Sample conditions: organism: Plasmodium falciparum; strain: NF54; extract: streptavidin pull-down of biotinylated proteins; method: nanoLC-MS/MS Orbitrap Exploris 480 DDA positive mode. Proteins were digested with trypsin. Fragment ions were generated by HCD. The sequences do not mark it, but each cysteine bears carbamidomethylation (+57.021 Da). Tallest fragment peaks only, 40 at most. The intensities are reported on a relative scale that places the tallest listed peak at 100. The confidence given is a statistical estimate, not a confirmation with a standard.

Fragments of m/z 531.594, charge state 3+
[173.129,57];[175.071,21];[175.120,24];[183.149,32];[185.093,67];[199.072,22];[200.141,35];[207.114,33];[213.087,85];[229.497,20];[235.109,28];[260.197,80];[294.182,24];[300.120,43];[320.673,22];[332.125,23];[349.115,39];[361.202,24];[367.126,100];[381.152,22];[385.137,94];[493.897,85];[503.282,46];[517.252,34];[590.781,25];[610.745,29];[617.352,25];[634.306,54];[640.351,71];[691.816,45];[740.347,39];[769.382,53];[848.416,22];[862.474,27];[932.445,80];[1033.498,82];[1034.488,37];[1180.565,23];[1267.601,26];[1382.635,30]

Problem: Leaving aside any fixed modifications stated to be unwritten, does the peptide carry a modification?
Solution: None.

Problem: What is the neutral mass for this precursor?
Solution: 1591.760 Da, calculated as (m/z − 1.00728) × 3.

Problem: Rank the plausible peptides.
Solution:
- LPDSFTYEHNELK | 99%

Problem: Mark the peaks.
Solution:
  183.149 a2
  185.093 int(PD-CO)
  207.114 int(SF-CO)
  213.087 int(PD)
  235.109 int(SF)
  260.197 y2
  300.120 int(PDS)
  320.673 y5++
  381.152 int(EHN)
  493.897 y12+++
  503.282 y4
  517.252 y8++
  590.781 y9++
  634.306 y10++
  640.351 y5
  691.816 y11++
  740.347 y12++
  769.382 y6
  932.445 y7
  1033.498 y8
  1180.565 y9
  1267.601 y10
  1382.635 y11